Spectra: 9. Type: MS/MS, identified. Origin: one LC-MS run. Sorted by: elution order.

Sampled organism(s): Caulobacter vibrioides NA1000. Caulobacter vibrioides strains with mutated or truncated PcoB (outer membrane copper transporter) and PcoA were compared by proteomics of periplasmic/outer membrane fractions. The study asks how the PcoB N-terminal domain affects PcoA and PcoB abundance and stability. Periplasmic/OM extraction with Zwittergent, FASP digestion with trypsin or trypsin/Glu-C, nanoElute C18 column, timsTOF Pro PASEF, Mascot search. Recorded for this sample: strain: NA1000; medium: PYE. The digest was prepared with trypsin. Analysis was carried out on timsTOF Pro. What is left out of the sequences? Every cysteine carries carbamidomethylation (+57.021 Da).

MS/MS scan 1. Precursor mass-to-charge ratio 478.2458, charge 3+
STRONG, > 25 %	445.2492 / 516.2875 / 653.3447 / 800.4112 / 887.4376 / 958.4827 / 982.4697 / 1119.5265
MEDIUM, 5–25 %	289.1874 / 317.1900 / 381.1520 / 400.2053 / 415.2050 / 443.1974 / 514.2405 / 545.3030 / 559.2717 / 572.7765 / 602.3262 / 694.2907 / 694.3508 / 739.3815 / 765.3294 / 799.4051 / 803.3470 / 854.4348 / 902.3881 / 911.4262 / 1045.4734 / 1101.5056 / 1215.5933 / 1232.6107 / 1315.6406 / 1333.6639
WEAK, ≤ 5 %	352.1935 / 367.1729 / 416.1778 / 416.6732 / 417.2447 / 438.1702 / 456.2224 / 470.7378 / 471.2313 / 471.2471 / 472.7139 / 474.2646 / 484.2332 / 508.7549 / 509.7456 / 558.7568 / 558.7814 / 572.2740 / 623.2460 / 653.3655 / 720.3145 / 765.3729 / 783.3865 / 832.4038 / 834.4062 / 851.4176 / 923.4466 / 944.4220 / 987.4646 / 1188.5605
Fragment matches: y12+ = 1119.53 | y11+ = 982.47 | y7+ = 602.33 | y14+ = 1333.66 | internal HAGD = 381.15 | y13+ = 1232.61 | y8+ = 739.38 | b12++ = 572.78 | b7+ = 694.35 | y12-H2O+ = 1101.51 | y6+ = 545.30 | y10+ = 911.43 | y3+ = 289.19 | y14-H2O+ = 1315.64 | b13+ = 1215.59 | y10++ = 456.22 | b10-H2O++ = 471.23 | y4+ = 417.24 | y5+ = 474.26 | b11++ = 508.75
Matches: {"VTIHAGDHGAGQAAK": 0.99}
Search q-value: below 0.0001
Organism: Caulobacter vibrioides
Residues the ladder does not order: G6-D7, A14-K15

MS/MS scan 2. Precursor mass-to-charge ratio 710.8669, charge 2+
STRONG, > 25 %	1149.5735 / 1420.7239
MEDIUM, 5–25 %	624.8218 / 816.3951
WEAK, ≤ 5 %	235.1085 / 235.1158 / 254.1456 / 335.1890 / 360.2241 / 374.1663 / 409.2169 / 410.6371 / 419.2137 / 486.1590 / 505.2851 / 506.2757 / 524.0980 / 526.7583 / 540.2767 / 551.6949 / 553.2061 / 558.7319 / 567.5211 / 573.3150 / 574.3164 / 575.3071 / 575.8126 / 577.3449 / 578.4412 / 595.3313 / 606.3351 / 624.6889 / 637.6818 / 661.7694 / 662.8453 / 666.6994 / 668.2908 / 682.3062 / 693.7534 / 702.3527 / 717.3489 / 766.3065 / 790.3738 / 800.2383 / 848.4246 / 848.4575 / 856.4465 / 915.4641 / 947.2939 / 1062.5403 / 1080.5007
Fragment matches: prec+ = 1420.72 | y12+ = 1149.57 | y9+ = 816.40 | y13++ = 624.82 | b5+ = 506.28 | y10+ = 915.46 | prec-NH3++ = 702.35 | y11++ = 526.76 | b9+ = 848.42 | y6+ = 573.32 | b3-H2O+ = 254.15
Matches: {"TAVPHVGADNVAGGR": 0.90}
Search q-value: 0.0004
Organism: Caulobacter vibrioides
Residues the ladder does not order: T1-A2, G7-D9, N10-R15

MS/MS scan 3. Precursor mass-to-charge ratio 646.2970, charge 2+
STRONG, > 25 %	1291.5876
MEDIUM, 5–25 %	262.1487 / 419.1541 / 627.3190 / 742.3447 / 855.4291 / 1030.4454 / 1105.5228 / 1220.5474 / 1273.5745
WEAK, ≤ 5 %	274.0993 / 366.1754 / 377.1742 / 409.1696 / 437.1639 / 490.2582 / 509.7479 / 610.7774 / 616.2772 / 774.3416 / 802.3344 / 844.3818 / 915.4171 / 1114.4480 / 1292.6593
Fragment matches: prec+ = 1291.59 | y9+ = 1105.52 | y6+ = 742.34 | y7+ = 855.43 | y5+ = 627.32 | y2+ = 262.15 | b9+ = 1030.45 | y10+ = 1220.55 | b4-H2O+ = 419.15 | y4+ = 490.26 | y3+ = 377.17 | y10++ = 610.78 | b7+ = 802.33 | y8++ = 509.75 | a7+ = 774.34 | internal IDH = 366.18 | b4+ = 437.16 | a4+ = 409.17 | b3+ = 274.10 | b8+ = 915.42
Matches: {"ADSYIDHIDSR": 0.99}
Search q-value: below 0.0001
Organism: Caulobacter vibrioides
Residues the ladder does not order: S10-R11

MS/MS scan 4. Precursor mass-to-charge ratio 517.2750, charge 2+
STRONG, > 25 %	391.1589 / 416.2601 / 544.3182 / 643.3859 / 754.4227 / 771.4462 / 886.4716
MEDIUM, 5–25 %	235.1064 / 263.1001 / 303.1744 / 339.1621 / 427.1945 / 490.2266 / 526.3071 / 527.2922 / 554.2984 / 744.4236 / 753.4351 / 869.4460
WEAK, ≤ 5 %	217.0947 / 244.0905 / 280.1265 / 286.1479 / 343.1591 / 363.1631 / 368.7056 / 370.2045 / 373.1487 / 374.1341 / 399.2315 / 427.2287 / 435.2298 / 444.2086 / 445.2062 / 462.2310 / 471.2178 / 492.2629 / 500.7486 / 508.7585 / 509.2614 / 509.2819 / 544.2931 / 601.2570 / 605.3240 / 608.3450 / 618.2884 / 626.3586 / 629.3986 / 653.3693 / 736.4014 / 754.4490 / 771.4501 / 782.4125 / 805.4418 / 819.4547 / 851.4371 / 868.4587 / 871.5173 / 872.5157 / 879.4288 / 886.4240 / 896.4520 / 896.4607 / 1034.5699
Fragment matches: y4+ = 544.32 | y5+ = 643.39 | y6+ = 771.45 | y7+ = 886.47 | y6-NH3+ = 754.42 | y3+ = 416.26 | b3+ = 391.16 | y4-NH3+ = 527.29 | y7-NH3+ = 869.45 | y2+ = 303.17 | b2+ = 263.10 | b4+ = 490.23 | y4-H2O+ = 526.31 | a2+ = 235.11 | y5-NH3+ = 626.36 | a4+ = 462.23 | b5+ = 618.29 | a3+ = 363.16 | b3-H2O+ = 373.15 | internal DQ = 244.09 | prec-NH3++ isotope = 509.26 | prec-NH3++ = 508.76 | y2-NH3+ = 286.15 | y3-NH3+ = 399.23 | internal DQV = 343.16 | internal DQVQ = 471.22 | b3-NH3+ = 374.13 | b5-NH3+ = 601.26 | internal QLQ = 370.20 | y7-NH3++ = 435.23 | y7-H2O+ = 868.46
Matches: {"FDQVQLQR": 0.99}
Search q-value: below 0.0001
Organism: Caulobacter vibrioides
Residues the ladder does not order: Q7-R8

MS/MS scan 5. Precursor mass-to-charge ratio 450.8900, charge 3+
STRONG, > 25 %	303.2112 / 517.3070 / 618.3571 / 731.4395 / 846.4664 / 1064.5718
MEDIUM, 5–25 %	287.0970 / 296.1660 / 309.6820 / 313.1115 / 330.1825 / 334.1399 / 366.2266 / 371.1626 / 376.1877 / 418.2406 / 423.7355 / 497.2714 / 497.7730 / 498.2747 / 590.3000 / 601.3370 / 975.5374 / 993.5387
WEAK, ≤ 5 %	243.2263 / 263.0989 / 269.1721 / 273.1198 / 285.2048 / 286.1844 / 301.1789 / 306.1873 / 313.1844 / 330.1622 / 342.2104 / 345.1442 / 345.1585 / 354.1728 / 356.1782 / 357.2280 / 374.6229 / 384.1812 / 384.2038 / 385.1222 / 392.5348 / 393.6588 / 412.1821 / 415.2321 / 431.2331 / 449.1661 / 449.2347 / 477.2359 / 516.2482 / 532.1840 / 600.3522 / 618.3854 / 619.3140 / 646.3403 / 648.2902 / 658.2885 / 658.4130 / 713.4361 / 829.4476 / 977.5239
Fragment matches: y5+ = 618.36 | y2+ = 303.21 | y7+ = 846.47 | y6+ = 731.44 | y4+ = 517.31 | y9+ = 1064.57 | y3+ = 418.24 | y6++ = 366.23 | y8+ = 993.54 | y10++ = 590.30 | b4+ = 287.10 | y8-H2O+ = 975.54 | internal FDL = 376.19 | y7++ = 423.74 | y5-NH3+ = 601.34 | y8++ = 497.27 | internal DAF = 334.14 | y5++ = 309.68 | y2-H2O+ = 285.20 | y7-NH3+ = 829.45 | internal FDLT = 477.24 | internal DAFD = 449.17 | y6-H2O+ = 713.44 | y2-NH3+ = 286.18 | y5-H2O+ = 600.35
Matches: {"GGGDAFDLTVDKR": 0.99}
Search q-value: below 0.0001
Organism: Caulobacter vibrioides
Residues the ladder does not order: K12-R13

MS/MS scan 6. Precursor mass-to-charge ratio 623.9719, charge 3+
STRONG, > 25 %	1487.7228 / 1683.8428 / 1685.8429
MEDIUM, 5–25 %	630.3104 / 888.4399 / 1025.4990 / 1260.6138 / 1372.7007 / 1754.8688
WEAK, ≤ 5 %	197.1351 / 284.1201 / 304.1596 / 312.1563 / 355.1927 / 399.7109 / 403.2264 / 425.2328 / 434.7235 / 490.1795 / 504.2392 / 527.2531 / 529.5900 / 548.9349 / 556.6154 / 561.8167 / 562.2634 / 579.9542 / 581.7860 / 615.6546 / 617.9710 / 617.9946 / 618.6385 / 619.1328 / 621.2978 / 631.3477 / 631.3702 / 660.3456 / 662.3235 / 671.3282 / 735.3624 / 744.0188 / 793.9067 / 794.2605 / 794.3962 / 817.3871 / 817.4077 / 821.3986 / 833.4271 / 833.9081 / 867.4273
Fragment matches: y15+ = 1683.84 | y13+ = 1487.72 | y11++ = 630.31 | y9+ = 1025.50 | y12+ = 1372.70 | y8+ = 888.44 | y16+ = 1754.87 | y14++ = 793.91 | y3+ = 403.23 | internal PVD = 312.16 | y15-H2O++ = 833.43 | y7+ = 817.41 | prec-H2O+++ = 617.97 | b10++ = 527.25 | b3+ = 284.12 | y9-H2O++ = 504.24 | y5+ = 631.35 | y15-NH3++ = 833.91 | y10++ = 581.79 | y13-H2O++ = 735.36 | y2+ = 304.16 | y11-H2O++ = 621.30
Matches: {"DAPVDLPHHAGELDVER": 0.99}
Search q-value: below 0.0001
Organism: Caulobacter vibrioides
Residues the ladder does not order: G11-E12, L13-D14, E16-R17

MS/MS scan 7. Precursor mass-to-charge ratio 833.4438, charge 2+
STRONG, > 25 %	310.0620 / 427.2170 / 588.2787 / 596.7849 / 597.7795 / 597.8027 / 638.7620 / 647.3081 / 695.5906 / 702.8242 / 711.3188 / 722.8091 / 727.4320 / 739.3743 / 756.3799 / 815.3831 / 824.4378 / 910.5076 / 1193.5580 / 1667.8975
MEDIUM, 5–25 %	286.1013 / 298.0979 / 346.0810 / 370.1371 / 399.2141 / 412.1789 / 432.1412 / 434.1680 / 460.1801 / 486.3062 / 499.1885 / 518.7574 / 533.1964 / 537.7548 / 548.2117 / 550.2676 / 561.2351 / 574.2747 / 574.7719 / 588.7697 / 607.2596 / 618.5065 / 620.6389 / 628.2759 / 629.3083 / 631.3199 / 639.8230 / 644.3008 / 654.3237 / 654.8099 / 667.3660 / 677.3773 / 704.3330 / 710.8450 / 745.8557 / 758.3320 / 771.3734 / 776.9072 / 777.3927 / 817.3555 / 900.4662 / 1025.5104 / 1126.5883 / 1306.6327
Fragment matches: y9+ = 910.51 | b7+ = 756.38 | prec-H2O++ = 824.44 | b4+ = 427.22 | y11+ = 1126.59 | y15++ = 776.91
Matches: {"LPDTITDPSPVAGVQR": 0.90}
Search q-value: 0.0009
Organism: Caulobacter vibrioides
Residues the ladder does not order: P2-T4, T6-D7, P8-R16

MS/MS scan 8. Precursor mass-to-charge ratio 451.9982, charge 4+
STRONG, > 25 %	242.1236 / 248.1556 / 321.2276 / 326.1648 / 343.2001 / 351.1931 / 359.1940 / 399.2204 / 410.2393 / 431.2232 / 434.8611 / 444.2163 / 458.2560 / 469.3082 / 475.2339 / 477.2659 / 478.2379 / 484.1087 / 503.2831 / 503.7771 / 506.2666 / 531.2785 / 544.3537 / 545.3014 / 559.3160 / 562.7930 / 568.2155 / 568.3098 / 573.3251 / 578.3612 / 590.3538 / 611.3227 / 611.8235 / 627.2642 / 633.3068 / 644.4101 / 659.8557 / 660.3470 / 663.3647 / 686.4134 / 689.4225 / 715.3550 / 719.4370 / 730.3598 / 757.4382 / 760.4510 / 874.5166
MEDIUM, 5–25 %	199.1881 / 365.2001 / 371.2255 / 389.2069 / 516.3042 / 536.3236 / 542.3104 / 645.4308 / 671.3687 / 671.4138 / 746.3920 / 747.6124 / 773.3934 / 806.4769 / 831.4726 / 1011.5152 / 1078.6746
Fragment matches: y12++ = 659.86 | y5+ = 633.31 | y9++ = 506.27 | y11++ isotope = 611.82 | y11++ = 611.32 | y10++ = 562.79 | y3+ = 475.23 | y6+ = 746.39 | y9+ = 1011.52
Matches: {"LIYPPPIHGALGTHYR": 0.90}
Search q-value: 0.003
Organism: Caulobacter vibrioides
Residues the ladder does not order: L1-P4, H8-A10, G12-T13, H14-R16

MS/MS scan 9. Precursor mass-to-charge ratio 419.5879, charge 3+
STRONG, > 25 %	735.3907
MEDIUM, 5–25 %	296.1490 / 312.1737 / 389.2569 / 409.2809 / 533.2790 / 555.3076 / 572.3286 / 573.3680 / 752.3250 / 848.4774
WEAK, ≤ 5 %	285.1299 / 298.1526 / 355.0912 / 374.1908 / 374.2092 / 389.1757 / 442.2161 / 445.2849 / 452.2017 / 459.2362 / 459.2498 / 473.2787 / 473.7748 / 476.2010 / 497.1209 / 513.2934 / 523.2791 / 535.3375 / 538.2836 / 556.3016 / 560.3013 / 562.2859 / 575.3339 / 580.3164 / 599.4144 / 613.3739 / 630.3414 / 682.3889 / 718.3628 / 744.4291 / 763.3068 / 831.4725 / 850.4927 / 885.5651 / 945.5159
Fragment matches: y5+ = 735.39 | y4+ = 572.33 | y6+ = 848.48 | y2+ = 312.17 | y4-NH3+ = 555.31 | b4+ = 409.28 | y7+ = 945.52 | internal PIY = 374.21 | y3+ = 459.25 | y5-NH3+ = 718.36 | y3-NH3+ = 442.22
Matches: {"VIVPIYIFHR": 0.99}
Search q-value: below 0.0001
Organism: Caulobacter vibrioides
Residues the ladder does not order: V1-V3, H9-R10